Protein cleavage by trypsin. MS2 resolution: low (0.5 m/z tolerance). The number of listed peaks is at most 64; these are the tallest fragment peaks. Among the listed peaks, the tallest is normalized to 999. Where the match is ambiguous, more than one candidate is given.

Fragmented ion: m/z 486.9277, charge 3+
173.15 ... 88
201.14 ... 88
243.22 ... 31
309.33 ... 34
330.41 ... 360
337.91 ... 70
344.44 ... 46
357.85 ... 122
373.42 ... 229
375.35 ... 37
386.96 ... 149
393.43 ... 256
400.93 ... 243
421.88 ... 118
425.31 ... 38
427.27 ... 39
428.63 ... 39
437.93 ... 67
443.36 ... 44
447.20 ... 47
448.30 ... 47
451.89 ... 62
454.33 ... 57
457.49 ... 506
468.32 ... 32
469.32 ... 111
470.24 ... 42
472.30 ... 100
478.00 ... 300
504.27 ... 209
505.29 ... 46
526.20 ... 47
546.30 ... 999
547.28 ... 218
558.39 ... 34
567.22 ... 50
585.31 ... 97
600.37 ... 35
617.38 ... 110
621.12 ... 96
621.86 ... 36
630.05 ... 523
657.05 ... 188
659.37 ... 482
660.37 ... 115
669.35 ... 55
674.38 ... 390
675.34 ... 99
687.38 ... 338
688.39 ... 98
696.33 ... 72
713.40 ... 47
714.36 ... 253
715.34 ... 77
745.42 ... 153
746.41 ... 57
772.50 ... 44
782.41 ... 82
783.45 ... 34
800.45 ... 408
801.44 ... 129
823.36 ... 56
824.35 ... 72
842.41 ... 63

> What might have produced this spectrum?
{"SLDGVLEAGLEEVK": 0.99}

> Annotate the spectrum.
{"y3": 375.35, "y4": 504.27, "y5": 617.38, "y6": 674.38, "y7": 745.42, "y7++": 373.42, "y8++": 437.93, "y12++": 630.05, "b2": 201.14, "b5": 472.30, "b6": 585.31, "b7": 714.36, "b7++": 357.85, "b8++": 393.43, "b9": 842.41, "b9++": 421.88, "b10++": 478.00, "b13++": 657.05, "y5-NH3": 600.37, "b5-H2O": 454.33, "b7-H2O": 696.33, "b10-H2O++": 469.32, "a2": 173.15, "y4 isotope": 505.29, "y6 isotope": 675.34, "b7 isotope": 715.34, "y7 isotope": 746.41}

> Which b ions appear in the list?
b2, b5, b6, b7, b8, b9, b10 and b13.

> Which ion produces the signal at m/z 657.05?
The ion b13++ accounts for m/z 657.05: the first 13 residues (SLDGVLEAGLEEV), charge 2+.

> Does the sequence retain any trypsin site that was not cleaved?
It has none.